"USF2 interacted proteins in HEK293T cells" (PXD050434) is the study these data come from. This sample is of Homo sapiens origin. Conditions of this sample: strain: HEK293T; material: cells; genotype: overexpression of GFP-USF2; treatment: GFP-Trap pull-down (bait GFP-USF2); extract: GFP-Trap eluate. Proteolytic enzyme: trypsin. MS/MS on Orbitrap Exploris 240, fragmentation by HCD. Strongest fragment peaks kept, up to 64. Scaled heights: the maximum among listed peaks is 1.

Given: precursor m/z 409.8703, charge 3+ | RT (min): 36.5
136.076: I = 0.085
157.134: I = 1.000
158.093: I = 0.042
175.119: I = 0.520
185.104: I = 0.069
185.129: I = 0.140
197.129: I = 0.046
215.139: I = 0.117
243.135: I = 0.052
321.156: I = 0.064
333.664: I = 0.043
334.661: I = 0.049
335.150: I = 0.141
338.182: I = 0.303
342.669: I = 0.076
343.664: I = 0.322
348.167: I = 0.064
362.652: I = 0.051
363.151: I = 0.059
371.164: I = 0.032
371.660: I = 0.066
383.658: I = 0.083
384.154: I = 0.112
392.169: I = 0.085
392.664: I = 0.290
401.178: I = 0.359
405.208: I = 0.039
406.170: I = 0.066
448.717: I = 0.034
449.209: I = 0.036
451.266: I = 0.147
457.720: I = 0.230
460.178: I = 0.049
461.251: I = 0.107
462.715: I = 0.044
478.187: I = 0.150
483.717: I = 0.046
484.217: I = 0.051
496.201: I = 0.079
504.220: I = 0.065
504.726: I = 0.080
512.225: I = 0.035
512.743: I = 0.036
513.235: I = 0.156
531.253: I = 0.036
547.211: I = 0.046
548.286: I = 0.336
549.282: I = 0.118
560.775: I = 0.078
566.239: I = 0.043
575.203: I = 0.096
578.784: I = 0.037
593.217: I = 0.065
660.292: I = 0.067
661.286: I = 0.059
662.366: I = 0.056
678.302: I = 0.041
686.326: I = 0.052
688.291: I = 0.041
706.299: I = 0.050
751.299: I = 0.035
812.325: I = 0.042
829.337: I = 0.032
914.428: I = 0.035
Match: ALELDPNLYR + an aluminium ion in place of three protons (+23.958 Da) (site open) 90%
Observed mass: 1226.589 Da
Interpreted peaks: 136.076 is imm Y; 157.134 is a2; 158.093 is y1-NH3; 175.119 is y1; 185.129 is b2; 215.139 is int(LE-CO); 243.135 is int(LE); 321.156 is y2-NH3; 338.182 is y2; 392.169 is y6-H2O(2+); 392.664 is y6-NH3(2+); 401.178 is y6(2+); 448.717 is y7-H2O(2+); 449.209 is y7-NH3(2+); 451.266 is y3; 457.720 is y7(2+); 513.235 is y8-H2O(2+); 548.286 is y4-NH3; 566.239 is b5; 578.784 is y9(2+); 662.366 is y5; 914.428 is y7